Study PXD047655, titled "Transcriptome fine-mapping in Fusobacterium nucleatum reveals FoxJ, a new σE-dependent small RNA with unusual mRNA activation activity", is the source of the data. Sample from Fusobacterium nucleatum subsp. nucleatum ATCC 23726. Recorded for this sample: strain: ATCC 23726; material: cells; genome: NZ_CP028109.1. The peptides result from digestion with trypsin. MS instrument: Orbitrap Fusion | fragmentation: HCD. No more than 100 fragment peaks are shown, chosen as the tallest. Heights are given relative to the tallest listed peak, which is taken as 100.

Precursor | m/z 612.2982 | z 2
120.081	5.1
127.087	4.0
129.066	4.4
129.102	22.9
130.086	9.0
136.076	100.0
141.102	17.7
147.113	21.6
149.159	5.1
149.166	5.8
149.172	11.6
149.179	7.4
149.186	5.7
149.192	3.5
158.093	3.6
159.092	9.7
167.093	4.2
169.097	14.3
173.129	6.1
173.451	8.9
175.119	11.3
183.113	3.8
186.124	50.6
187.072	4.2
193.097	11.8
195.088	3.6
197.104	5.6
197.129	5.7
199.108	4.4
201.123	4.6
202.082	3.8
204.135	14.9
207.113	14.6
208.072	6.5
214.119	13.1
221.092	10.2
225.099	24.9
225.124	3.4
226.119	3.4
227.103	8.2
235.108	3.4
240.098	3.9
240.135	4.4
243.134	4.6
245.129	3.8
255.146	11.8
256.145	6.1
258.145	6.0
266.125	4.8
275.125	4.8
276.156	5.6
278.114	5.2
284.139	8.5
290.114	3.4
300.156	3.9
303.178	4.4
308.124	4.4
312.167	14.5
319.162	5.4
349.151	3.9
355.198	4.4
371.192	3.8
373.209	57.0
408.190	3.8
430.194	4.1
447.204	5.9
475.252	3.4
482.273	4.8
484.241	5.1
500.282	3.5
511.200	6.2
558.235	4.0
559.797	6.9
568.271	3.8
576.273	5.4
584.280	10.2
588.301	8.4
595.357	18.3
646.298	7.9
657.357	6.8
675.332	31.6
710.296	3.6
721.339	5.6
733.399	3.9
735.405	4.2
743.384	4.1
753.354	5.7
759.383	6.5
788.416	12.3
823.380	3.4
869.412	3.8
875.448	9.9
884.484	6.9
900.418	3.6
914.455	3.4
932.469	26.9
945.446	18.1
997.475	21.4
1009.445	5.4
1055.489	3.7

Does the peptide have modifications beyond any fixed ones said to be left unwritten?
Nope.

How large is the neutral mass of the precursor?
From (m/z − 1.00728) × 2 we get 1222.582 Da.

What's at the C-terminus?
Lysine (K).

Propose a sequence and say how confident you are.
AGYGSISSQPEK
Certainty: 99%
Could also be: none

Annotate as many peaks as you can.
147.113: y1
276.156: y2
373.209: y3
588.301: y5
675.332: y6
788.416: y7
875.448: y8
932.469: y9
129.066: b2
349.151: b4
129.102: y1-H2O
130.086: y1-NH3
258.145: y2-H2O
355.198: y3-H2O
484.241: y4-NH3
914.455: y9-H2O
568.271: y11-NH3²⁺
278.114: internal GYG
290.114: internal YGS-H2O
308.124: internal YGS
136.076: Imm-Y
Likely interfering peptide: NVGELAQC(cam)GM(ox)K (2+), giving b2 214.119, y4 511.200, y6 710.296, y7 823.380, y9 1009.445